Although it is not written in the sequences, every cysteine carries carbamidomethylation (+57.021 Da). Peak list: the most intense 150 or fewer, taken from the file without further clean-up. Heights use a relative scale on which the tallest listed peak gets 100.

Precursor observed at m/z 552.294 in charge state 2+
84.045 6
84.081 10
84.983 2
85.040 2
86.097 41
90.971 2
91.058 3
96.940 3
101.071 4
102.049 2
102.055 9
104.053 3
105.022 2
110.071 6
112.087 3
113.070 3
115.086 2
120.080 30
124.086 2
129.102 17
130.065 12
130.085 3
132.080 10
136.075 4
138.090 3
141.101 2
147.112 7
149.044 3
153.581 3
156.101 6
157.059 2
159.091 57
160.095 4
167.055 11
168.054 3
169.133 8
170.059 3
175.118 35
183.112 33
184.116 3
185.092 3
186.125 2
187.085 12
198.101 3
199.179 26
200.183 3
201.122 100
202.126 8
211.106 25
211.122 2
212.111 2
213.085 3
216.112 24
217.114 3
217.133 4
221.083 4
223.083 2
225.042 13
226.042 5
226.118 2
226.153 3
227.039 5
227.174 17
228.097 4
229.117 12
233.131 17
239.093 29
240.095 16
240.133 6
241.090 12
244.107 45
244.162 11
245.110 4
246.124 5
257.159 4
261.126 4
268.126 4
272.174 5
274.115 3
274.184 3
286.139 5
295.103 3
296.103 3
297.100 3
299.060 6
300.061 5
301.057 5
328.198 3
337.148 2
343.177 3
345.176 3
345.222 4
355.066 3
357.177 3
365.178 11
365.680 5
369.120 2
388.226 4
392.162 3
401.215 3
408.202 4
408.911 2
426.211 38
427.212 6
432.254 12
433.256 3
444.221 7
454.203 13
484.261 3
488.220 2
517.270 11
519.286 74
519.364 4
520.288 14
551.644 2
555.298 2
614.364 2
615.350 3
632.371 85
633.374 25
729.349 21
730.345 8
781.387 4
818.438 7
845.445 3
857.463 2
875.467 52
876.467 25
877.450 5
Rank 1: EVGWISSAVR 99%
Protein match: Putative Aminomethyltransferase, glycine cleavage system T protein (NITMOv2_0944, A0A0K2G8U3) | Location: 322-331 | Protein's organism: Nitrospira moscoviensis
Assignments: 201.122 -> a2; 632.371 -> y6; 519.286 -> y5; 159.091 -> Imm-W; 875.467 -> y8; 244.107 -> int(GW); 86.097 -> Imm-L/I; 175.118 -> y1; 876.467 -> y8 isotope; 633.374 -> y6 isotope; 211.106 -> b2-H2O; 216.112 -> int(GW-CO); 520.288 -> y5 isotope; 454.203 -> b4-H2O; 229.117 -> b2; 432.254 -> y4; 102.055 -> a1; 202.126 -> a2 isotope; 818.438 -> y7; 444.221 -> int(GWIS); 84.045 -> Imm-E-H2O; 286.139 -> b3; 268.126 -> b3-H2O; 345.222 -> y3; 257.159 -> y2-NH3; 160.095 -> Imm-W isotope; 245.110 -> int(GW) isotope; 401.215 -> y7-NH3^2; 343.177 -> int(VGW); 433.256 -> y4 isotope; 274.184 -> y2; 345.176 -> int(SSAV); 112.087 -> Imm-R-NH3; 328.198 -> y3-NH3; 217.114 -> int(GW-CO) isotope; 857.463 -> y8-H2O; 614.364 -> y6-H2O; 212.111 -> b2-H2O isotope

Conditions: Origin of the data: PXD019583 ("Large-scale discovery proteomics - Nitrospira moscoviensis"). Taxonomy: Nitrospira moscoviensis. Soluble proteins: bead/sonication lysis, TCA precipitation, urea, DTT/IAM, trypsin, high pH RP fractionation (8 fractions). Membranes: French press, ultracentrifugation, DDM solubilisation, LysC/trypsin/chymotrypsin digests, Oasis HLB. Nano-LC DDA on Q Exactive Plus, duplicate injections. Sample conditions: run type: fraction series; strain: M-1; genome: NZ_CP011801.1; material: cells; medium: NOB mineral salts medium with nitrite; setting: membrane bioreactor, steady state; extract: soluble protein fraction, high pH reversed-phase fractionated; fraction: high pH fraction 5. Digest: trypsin.